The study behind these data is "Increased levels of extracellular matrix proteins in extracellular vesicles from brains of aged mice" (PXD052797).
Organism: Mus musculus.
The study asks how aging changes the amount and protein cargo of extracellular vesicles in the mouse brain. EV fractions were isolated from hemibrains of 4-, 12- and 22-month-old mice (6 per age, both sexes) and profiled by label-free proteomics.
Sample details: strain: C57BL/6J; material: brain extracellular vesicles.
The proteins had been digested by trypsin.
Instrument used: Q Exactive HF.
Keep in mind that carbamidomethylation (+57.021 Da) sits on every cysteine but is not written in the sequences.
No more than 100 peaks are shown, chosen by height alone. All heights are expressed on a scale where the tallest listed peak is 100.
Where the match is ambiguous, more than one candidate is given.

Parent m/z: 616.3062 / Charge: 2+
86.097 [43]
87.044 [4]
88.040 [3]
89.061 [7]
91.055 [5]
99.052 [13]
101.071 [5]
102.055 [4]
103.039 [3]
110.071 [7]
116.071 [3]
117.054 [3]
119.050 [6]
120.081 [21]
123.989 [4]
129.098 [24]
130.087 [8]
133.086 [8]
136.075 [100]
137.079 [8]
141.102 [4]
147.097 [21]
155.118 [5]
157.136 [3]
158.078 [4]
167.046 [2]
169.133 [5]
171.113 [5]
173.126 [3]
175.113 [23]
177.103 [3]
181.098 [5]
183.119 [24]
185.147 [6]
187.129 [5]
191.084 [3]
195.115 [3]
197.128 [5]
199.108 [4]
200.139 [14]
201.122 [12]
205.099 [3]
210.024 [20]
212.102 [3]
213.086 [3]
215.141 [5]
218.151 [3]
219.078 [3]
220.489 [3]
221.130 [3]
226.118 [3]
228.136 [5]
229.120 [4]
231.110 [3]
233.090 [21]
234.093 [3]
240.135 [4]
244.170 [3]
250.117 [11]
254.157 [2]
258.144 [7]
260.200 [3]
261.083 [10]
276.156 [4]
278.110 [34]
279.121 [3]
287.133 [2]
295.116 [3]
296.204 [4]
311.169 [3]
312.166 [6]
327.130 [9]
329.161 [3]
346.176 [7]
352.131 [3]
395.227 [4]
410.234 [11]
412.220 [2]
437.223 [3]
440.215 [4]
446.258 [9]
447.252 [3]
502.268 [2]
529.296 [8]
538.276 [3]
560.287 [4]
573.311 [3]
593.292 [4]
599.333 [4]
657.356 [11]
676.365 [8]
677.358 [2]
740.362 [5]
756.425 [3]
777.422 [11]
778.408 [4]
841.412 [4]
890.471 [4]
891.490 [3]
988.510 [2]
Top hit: YNITFM[+15.9949]GLEK
Posterior probability: 99%
Molecular formula: C56H86N12O17S
Precursor error: +1.9 ppm
Bonds covered: 6 of 9
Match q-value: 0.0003
Protein: Histone deacetylase 11 (Hdac11, Q91WA3)
Position in protein: 24-33
Protein's organism: Mus musculus
Neutral mass: 1230.598 Da
Order not shown by the fragments: Y1-N2, G7-L8, E9-K10
Peak assignments: 86.097 (imm(L/I)); 102.055 (imm(E)); 120.081 (imm(F)); 130.087 (y1-NH3); 136.075 (imm(Y)); 137.079 (imm(Y) isotope); 250.117 (a2); 258.144 (y2-H2O); 261.083 (b2-NH3); 276.156 (y2); 278.110 (b2); 352.131 (internal FM[+15.9949]G); 446.258 (y4); 529.296 (y5-CH4SO); 593.292 (y5); 676.365 (y6-CH4SO); 740.362 (y6); 841.412 (y7)